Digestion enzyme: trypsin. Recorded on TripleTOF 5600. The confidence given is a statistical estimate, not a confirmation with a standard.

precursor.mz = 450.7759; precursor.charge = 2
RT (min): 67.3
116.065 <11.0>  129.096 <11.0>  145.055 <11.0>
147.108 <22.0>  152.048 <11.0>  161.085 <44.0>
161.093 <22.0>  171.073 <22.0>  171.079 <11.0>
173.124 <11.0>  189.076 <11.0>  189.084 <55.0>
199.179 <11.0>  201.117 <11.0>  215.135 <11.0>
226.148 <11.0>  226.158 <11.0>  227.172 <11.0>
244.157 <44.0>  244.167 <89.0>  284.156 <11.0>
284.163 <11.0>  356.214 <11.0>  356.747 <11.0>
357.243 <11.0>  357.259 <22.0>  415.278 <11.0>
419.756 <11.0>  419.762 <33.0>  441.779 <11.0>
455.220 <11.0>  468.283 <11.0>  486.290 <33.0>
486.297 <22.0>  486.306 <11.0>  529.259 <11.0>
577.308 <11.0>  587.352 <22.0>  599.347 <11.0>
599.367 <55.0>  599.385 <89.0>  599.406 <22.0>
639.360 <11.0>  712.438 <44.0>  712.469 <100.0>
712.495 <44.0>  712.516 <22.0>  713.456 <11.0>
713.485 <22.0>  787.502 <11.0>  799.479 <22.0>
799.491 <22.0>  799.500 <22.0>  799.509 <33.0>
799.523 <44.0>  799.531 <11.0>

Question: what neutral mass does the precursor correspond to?
Neutral mass = 2 × (m/z − 1.00728) = 899.537 Da.

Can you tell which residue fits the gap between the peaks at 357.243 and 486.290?
The gap comes to 129.047. The residue that fits is glutamate (E), residue mass 129.043.

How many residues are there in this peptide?
8 residues long.

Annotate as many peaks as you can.
244.167 [y2], 357.243 [y3], 486.290 [y4], 599.385 [y5], 712.469 [y6], 799.491 [y7], 189.084 [b2], 468.283 [y4-H2O], 171.079 [b2-H2O], 284.163 [b3-H2O], 639.360 [b6-H2O], 161.093 [a2]

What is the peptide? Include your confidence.
TSLLELPK - 99%

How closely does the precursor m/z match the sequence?
By calculation the m/z is 450.7737, which means an error of +5.0 ppm.

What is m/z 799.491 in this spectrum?
The ion at m/z 799.491 is y7, corresponding to the last 7 residues (SLLELPK), charge 1+.